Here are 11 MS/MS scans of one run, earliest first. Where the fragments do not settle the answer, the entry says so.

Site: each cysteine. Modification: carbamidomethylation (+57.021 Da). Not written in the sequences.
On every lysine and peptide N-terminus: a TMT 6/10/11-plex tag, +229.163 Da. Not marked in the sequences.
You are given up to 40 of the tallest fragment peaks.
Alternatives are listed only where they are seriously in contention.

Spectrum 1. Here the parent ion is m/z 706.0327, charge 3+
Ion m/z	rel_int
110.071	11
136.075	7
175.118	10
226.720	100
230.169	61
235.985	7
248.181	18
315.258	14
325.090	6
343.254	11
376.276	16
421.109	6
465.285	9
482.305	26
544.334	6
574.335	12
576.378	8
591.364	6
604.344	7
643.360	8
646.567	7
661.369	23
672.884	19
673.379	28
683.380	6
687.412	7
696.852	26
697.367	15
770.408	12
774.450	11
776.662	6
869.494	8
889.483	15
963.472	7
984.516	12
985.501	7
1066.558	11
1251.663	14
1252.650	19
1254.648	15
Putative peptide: VSTGSIDNQDVSSNPPLR picked at isotope +1
Probability: 99%
Close rivals: none
Modifications: only the fixed ones; Chemical formula: C85[13C]4H148N25[15N]O33; Calculated monoisotopic mass: 2114.0807 Da; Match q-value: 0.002; Order not fixed by the main ion series: V1-G4, N8-Q9, S13-N14, P15-L17
Identified fragments:
175.118: y1
230.169: tag ion
465.285: y4-NH3
482.305: y4
574.335: b4
643.360: b5-H2O
661.369: b5
683.380: y6
770.408: y7
774.450: b6
869.494: y8
889.483: b7
984.516: y9
985.501: b8-H2O

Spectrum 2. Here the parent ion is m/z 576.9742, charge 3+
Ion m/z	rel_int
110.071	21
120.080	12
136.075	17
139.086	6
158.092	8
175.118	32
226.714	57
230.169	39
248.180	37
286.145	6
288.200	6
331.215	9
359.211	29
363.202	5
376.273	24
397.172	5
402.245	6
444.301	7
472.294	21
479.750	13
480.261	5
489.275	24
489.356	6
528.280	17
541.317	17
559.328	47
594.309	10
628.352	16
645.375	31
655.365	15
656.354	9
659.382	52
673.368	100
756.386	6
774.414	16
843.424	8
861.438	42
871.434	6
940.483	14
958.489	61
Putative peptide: ELSNPPSDGISNLR picked at isotope +1
Probability: 99%
Close rivals: none
Modifications: only the fixed ones; Chemical formula: C70[13C]4H123N20[15N]O26; Calculated monoisotopic mass: 1726.9053 Da; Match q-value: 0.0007; Order not fixed by the main ion series: G9-I10
Identified fragments:
158.092: y1-NH3
175.118: y1
230.169: tag ion
288.200: y2
331.215: a1
359.211: b1
397.172: int(PPSD)
402.245: y3
444.301: a2
472.294: b2
479.750: y9^2+
489.275: y4
528.280: y10^2+
541.317: b3-H2O
559.328: b3
645.375: a4
655.365: b4-H2O
659.382: y6
673.368: b4
756.386: y7-H2O
774.414: y7
843.424: y8-H2O
861.438: y8
940.483: y9-H2O
958.489: y9

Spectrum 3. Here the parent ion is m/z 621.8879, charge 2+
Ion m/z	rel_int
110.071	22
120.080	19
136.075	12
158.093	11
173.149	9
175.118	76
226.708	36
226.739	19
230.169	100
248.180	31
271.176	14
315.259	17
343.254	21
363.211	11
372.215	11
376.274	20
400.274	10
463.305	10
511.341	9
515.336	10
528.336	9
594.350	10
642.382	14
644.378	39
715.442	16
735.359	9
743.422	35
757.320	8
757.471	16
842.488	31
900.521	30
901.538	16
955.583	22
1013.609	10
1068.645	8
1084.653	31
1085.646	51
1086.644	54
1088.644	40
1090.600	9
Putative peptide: LGQNTVLLR
Probability: 99%
Close rivals: none
Modifications: only the fixed ones; Chemical formula: C52[13C]4H100N15[15N]O15; Calculated monoisotopic mass: 1241.7659 Da; Precursor error: -3.7 ppm; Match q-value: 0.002; Order not fixed by the main ion series: N4-T5
Identified fragments:
158.093: y1-NH3
175.118: y1
230.169: tag ion
271.176: y2-NH3
315.259: a1
343.254: b1
400.274: b2
528.336: b3
715.442: y6
743.422: b5
842.488: b6
900.521: y8
901.538: y8 iso1

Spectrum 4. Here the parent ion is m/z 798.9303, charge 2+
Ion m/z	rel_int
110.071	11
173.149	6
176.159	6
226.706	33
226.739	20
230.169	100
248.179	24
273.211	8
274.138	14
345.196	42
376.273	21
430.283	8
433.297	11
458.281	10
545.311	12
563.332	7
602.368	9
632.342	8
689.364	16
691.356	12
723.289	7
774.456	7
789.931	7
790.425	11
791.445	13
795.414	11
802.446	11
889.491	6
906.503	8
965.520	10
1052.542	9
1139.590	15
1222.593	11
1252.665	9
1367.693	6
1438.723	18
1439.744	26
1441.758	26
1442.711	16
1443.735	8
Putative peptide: DISSGLSW[Dioxidation]NK
Probability: 90%
Close rivals: none
Modifications: dioxidation on W8; Chemical formula: C64[13C]8H115N15[15N]2O23; Calculated monoisotopic mass: 1595.8561 Da; Precursor error: -6.3 ppm; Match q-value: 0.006; Order not fixed by the main ion series: W8-N9
Identified fragments:
230.169: tag ion
345.196: b1
376.273: y1
430.283: a2
458.281: b2
545.311: b3
632.342: b4
689.364: b5
691.356: y3-NH3
774.456: a6
789.931: prec-H2O^2+
790.425: prec-NH3^2+
795.414: y4
802.446: b6
889.491: b7
965.520: y6
1052.542: y7
1139.590: y8
1252.665: y9

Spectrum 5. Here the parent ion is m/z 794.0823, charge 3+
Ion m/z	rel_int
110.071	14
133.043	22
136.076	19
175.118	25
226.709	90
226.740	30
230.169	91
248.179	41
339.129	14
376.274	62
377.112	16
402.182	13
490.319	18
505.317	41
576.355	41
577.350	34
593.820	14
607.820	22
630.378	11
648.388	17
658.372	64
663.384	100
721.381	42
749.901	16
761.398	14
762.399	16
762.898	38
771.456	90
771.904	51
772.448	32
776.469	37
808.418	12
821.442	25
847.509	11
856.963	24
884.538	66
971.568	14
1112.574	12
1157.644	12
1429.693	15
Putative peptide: VNSQLISN[Deamidated]ACTDALSAEK
Probability: 90%
Close rivals: none
Modifications: deamidation on N8; Chemical formula: C94[13C]8H172N24[15N]2O36S; Calculated monoisotopic mass: 2379.2357 Da; Precursor error: -4.5 ppm; Order not fixed by the main ion series: V1-Q4, N8-A9, C10-D12
Identified fragments:
133.043: imm. C(cam)
230.169: tag ion
376.274: y1
377.112: int(CTD)
505.317: y2
576.355: y3
630.378: a4
658.372: b4
663.384: y4
771.456: b5
772.448: b5 iso1
776.469: y5
847.509: y6
884.538: b6
971.568: b7
1157.644: b9

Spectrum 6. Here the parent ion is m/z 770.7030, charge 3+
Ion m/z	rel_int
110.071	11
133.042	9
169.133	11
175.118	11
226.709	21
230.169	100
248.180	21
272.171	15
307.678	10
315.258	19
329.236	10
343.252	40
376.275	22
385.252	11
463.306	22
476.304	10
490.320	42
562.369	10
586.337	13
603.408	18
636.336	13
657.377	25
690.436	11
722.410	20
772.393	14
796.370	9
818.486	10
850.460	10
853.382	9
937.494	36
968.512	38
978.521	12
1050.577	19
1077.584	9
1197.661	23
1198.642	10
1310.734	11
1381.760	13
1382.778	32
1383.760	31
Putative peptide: VFCCGQSCLPVGQSDIPR picked at isotope +1
Probability: 99%
Close rivals: none
Modifications: only the fixed ones; Chemical formula: C94[13C]4H158N27[15N]O30S3; Calculated monoisotopic mass: 2308.0965 Da; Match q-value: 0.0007; Order not fixed by the main ion series: Q6-L9, P10-V11, G12-D15
Identified fragments:
133.042: imm. C(cam)
175.118: y1
230.169: tag ion
272.171: y2
329.236: b1
385.252: y3
476.304: b2
636.336: b3
772.393: y7
796.370: b4
853.382: b5
968.512: y9

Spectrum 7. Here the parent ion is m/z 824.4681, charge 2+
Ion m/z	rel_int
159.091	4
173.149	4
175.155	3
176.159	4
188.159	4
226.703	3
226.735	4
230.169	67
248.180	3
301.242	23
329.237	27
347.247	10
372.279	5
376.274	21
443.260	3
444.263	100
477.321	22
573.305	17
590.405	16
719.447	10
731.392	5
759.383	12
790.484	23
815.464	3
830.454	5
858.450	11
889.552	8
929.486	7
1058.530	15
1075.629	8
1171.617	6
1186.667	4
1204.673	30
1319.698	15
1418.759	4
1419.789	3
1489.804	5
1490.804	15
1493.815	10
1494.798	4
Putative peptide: VN[Deamidated]EWVAEITK
Probability: 99%
Close rivals: none
Modifications: deamidation on N2; Chemical formula: C70[13C]8H124N14[15N]2O22; Calculated monoisotopic mass: 1646.9285 Da; Precursor error: -4.2 ppm; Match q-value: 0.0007; Order not fixed by the main ion series: none
Identified fragments:
159.091: imm. W
230.169: tag ion
301.242: a1
329.237: b1
376.274: y1
444.263: b2
477.321: y2
573.305: b3
590.405: y3
719.447: y4
731.392: a4
759.383: b4
790.484: y5
815.464: prec-H2O^2+
830.454: a5
858.450: b5
889.552: y6
929.486: b6
1058.530: b7
1075.629: y7
1171.617: b8
1186.667: y8-H2O
1204.673: y8
1319.698: y9

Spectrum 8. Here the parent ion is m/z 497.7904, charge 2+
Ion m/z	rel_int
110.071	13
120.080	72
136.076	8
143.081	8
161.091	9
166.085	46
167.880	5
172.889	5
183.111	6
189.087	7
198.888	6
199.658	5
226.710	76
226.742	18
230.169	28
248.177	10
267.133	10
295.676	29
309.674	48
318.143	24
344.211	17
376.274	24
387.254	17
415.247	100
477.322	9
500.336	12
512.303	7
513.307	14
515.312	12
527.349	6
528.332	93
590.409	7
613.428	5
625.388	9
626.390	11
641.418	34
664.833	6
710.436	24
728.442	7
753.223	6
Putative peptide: NALLSTF
Probability: 99%
Close rivals: none
Modifications: only the fixed ones; Chemical formula: C43[13C]4H76N9[15N]O13; Calculated monoisotopic mass: 993.5698 Da; Precursor error: -3.6 ppm; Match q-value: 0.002; Order not fixed by the main ion series: none
Identified fragments:
120.080: imm. F
161.091: int(ST-CO)
166.085: y1
189.087: int(ST)
230.169: tag ion
267.133: y2
344.211: b1
387.254: a2
415.247: b2
500.336: a3
528.332: b3
613.428: a4
641.418: b4
710.436: b5-H2O
728.442: b5

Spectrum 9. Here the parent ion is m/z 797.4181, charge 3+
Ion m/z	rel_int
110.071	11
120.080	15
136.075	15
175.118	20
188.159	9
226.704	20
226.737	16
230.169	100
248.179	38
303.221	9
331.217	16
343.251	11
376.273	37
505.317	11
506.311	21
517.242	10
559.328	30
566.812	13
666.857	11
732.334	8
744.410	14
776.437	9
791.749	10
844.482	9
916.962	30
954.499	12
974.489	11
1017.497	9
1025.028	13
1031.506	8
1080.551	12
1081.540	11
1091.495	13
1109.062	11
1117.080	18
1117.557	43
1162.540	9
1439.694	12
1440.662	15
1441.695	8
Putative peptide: TIDANVSEAEGIYSALEK and a sodium ion in place of a proton (+21.982 Da), position not fixed by the fragments
Probability: 40%
Close rivals: none
Identified fragments:
136.075: imm. Y
230.169: tag ion
303.221: a1
331.217: b1
376.273: y1
505.317: y2
559.328: b3
744.410: b5
791.749: prec-NH3^3+
1081.540: b8

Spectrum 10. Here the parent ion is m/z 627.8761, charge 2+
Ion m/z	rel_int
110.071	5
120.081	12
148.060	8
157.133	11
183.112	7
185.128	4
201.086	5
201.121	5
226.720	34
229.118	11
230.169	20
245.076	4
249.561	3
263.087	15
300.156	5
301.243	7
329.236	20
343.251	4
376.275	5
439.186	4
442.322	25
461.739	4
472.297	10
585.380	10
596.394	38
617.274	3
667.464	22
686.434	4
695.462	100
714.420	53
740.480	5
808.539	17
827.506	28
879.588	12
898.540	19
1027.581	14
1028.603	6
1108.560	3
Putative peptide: VLPGVIALDE
Probability: 99%
Close rivals: none
Modifications: only the fixed ones; Chemical formula: C55[13C]4H100N11[15N]O17; Calculated monoisotopic mass: 1253.7434 Da; Precursor error: -4.6 ppm; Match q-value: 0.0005; Order not fixed by the main ion series: P3-G4
Identified fragments:
148.060: y1
157.133: int(IA-CO)
185.128: int(IA)
201.121: int(LD-CO)
229.118: int(LD)
230.169: tag ion
245.076: y2-H2O
263.087: y2
300.156: int(ALD)
301.243: a1
329.236: b1
442.322: b2
596.394: b4
667.464: a5
695.462: b5
808.539: b6
879.588: b7

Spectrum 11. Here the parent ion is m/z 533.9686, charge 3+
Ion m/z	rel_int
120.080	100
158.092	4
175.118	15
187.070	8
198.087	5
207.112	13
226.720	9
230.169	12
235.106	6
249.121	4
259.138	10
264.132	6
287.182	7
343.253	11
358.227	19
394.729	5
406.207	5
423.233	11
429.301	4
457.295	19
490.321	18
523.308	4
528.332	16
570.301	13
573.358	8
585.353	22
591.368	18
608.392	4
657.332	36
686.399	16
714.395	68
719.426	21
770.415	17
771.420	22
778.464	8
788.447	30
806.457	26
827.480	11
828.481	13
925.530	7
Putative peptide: QVAGEILSFFTR picked at isotope +3
Probability: 99%
Close rivals: none
Modifications: only the fixed ones; Chemical formula: C71[13C]4H118N17[15N]O20; Calculated monoisotopic mass: 1595.8874 Da; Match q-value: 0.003; Order not fixed by the main ion series: F10-T11
Identified fragments:
120.080: imm. F
158.092: y1-NH3
175.118: y1
187.070: int(GE)
207.112: int(SF-CO)
230.169: tag ion
235.106: int(SF)
249.121: int(FT)
259.138: y2-NH3
358.227: b1
406.207: y3-NH3
423.233: y3
429.301: a2
457.295: b2
528.332: b3
570.301: y4
585.353: b4
657.332: y5
686.399: a5
714.395: b5
770.415: y6
771.420: y6 iso1
827.480: b6
828.481: b6 iso1

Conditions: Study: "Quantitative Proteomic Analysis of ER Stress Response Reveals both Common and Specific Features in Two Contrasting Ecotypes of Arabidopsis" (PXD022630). Sample from Arabidopsis thaliana. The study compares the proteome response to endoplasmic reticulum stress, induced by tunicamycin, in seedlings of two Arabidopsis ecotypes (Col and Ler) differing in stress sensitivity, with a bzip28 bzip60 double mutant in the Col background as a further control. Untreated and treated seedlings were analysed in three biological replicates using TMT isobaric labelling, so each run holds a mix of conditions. The sample: material: whole seedlings. Peptides were produced with trypsin as the protease. Recorded with HCD fragmentation (instrument: Q Exactive).